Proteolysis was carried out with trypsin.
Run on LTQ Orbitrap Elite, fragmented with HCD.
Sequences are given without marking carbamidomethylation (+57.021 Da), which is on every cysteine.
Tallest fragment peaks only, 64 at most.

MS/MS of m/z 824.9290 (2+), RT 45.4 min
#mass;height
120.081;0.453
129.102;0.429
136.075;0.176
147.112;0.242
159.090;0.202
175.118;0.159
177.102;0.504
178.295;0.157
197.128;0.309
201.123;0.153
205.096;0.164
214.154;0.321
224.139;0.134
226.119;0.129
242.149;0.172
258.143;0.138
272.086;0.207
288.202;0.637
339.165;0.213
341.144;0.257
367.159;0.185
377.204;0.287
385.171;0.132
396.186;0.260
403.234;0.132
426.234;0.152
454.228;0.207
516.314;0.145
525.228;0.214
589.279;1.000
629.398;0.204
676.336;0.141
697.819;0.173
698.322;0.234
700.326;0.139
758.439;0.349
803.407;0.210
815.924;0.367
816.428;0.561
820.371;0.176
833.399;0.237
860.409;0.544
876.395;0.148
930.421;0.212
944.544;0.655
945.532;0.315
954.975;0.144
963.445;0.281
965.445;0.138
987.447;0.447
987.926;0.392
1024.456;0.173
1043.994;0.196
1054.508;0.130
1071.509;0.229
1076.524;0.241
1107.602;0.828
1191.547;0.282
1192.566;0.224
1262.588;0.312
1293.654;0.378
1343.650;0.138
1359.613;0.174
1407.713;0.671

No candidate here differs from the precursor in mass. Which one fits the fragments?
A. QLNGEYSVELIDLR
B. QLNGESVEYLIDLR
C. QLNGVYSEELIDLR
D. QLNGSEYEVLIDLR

A

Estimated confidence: 0.99
Fragment assignments:
136.08 immonium Y
175.12 y1+
214.15 a2+
224.14 b2-H2O+
242.15 b2+
288.20 y2+
339.17 b3-NH3+
396.19 b4-NH3+
403.23 y3+
516.31 y4+
525.23 b5-NH3+
629.40 y5+
758.44 y6+
815.92 precursor-H2O++
816.43 precursor-NH3++
944.54 y8+
1107.60 y9+
1293.65 y11+
1343.65 b12-H2O+
1407.71 y12+